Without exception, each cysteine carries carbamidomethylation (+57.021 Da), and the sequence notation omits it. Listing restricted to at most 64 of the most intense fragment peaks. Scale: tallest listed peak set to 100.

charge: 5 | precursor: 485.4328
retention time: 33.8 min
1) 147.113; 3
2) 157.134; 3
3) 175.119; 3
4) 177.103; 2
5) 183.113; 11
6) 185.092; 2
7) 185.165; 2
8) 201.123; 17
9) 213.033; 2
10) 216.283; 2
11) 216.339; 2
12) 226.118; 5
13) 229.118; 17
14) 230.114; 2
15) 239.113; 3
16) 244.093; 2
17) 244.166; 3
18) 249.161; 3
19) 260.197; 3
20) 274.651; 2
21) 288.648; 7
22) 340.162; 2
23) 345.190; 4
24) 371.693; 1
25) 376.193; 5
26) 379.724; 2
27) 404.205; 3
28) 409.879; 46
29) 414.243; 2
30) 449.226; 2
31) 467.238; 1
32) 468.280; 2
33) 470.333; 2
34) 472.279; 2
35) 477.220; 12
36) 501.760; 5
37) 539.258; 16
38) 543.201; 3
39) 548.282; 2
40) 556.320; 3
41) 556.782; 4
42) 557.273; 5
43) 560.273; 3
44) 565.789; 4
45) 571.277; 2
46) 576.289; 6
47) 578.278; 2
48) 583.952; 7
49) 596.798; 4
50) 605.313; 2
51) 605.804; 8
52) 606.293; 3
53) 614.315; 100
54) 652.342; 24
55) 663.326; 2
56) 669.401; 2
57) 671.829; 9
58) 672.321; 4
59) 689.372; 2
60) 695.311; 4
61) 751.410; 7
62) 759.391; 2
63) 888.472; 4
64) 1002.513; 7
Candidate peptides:
#1 QTEDSLANEHDHLASKEEELK (90%)
Molecular formula: C100H159N29O41
Precursor mass error: +1.2 ppm
Backbone bonds with an ion: 5 of 20
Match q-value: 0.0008
Protein match: Kinectin 1 (KTN1, A0AAA9SFW6)
Protein positions: 618-638
Protein's organism: Bos taurus
Measured neutral mass: 2422.128 Da
Stretches of unproven order: Q1-T2, E3-L6, N8-E19
Marked peaks: 147.113: y1 | 230.114: b2 | 260.197: y2 | 543.201: b5-H2O | 560.273: y14^3 | 583.952: y15^3
Probably mixed in: LDPQNHVLYSNR (3+, m/z 485.92): 175.119: y1 | 229.118: b2 | 376.193: y3 | 539.258: y4 | 652.342: y5 | 751.410: y6 | 888.472: y7 | 1002.513: y8

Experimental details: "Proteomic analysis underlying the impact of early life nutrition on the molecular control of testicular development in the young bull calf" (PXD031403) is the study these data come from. The sample originates from Bos taurus. Recorded for this sample: material: testes parenchyma. Enzymatic digestion was performed using trypsin. Acquisition details: instrument Q Exactive, fragmentation HCD.